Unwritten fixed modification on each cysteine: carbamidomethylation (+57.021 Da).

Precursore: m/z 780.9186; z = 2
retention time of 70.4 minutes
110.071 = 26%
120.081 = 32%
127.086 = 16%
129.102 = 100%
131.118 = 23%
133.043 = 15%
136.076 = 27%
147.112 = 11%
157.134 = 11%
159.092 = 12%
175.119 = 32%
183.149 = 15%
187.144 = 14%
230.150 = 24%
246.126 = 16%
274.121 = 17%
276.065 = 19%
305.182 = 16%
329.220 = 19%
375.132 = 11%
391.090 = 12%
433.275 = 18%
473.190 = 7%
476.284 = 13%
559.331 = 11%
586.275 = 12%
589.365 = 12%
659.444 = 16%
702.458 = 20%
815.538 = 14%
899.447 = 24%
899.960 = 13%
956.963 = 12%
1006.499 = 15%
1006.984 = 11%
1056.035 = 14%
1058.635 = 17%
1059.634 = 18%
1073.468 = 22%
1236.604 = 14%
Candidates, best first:
1. ICDDELILIK[Carbamyl]GTK - 90%
Bond coverage: 7 of 12
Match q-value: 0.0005
Protein: T-complex protein 1 subunit alpha (DPMN_102628, A0A9D4LJC9)
Residues: 359-371
Neutral mass: 1559.823 Da
Annotation: 129.102 y1-H2O | 133.043 imm. C(cam) | 147.112 y1 | 230.150 y2-H2O | 246.126 a2 | 274.121 b2 | 305.182 y3 | 476.284 y4 | 589.365 y5 | 702.458 y6 | 815.538 y7

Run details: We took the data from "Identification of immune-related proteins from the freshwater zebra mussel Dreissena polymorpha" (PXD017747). The sample material stems from Dreissena polymorpha. Peptides were produced with trypsin as the protease. Mass spectrometer: Q Exactive HF.